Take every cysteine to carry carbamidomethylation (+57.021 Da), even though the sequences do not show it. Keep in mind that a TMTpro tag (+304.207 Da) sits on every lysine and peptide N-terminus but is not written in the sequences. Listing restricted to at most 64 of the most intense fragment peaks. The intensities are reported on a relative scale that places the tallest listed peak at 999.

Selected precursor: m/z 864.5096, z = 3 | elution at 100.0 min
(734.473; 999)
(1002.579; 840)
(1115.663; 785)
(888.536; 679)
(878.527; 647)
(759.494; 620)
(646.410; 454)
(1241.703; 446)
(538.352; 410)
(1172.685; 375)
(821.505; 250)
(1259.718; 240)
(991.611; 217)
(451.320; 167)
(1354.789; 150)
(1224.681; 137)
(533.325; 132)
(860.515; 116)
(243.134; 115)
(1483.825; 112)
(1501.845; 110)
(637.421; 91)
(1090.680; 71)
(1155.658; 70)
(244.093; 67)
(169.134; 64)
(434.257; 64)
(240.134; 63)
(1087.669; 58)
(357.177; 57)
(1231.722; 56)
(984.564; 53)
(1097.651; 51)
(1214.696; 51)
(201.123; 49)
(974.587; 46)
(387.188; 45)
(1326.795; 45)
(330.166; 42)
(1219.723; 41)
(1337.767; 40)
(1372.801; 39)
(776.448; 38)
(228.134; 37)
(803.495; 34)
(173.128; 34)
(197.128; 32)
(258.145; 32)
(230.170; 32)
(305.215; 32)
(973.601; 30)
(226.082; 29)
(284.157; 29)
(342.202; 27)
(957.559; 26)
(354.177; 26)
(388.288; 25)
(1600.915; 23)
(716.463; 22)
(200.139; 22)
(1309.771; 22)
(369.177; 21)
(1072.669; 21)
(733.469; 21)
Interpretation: EVLLENLGSLEVLGSPVSK
Reliability: 99%
Modifications: only the fixed ones
Monoisotopic mass: 2590.5079 Da
Explained intensity: 95%
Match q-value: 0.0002
Taxon: Rattus norvegicus
Observed mass: 2590.507 Da
Order not fixed by the main ion series: none
Fragment annotation: 451.320 = y1, 538.352 = y2, 637.421 = y3, 734.473 = y4, 821.505 = y5, 878.527 = y6, 991.611 = y7, 1090.680 = y8, 1219.723 = y9, 434.257 = b1, 533.325 = b2, 646.410 = b3, 759.494 = b4, 888.536 = b5, 1002.579 = b6, 1115.663 = b7, 1172.685 = b8, 1259.718 = b9, 1372.801 = b10, 1501.845 = b11, 1600.915 = b12, 716.463 = y4-H2O, 803.495 = y5-H2O, 860.515 = y6-H2O, 973.601 = y7-H2O, 974.587 = y7-NH3, 1072.669 = y8-H2O, 984.564 = b6-H2O, 1097.651 = b7-H2O, 1155.658 = b8-NH3, 1241.703 = b9-H2O, 1354.789 = b10-H2O, 1483.825 = b11-H2O, 1087.669 = a7, 1231.722 = a9, 169.134 = int. PV-CO, 173.128 = int. SL-CO, 197.128 = int. PV, 200.139 = int. NL-CO, 201.123 = int. SL, 226.082 = int. EN-H2O, 228.134 = int. NL, 240.134 = int. LGS-H2O, 243.134 = int. LE, 244.093 = int. EN, 258.145 = int. LGS, 330.166 = int. SLE, 342.202 = int. LEV, 357.177 = int. LEN, 387.188 = int. GSLE, 305.215 = tag ion

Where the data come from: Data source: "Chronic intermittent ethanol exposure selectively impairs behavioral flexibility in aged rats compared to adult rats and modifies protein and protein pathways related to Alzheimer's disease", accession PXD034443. The sample derives from Rattus norvegicus. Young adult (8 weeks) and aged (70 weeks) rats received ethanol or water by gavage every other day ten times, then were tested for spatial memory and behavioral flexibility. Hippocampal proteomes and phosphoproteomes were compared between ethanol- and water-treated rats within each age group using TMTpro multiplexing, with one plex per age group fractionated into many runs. Recorded for this sample: material: hippocampus; time: aged (70 weeks old at start); tmt mix: ethanol gavage and water gavage rats; fraction: 8. Proteolysis: trypsin. Acquisition was done on Q Exactive HF.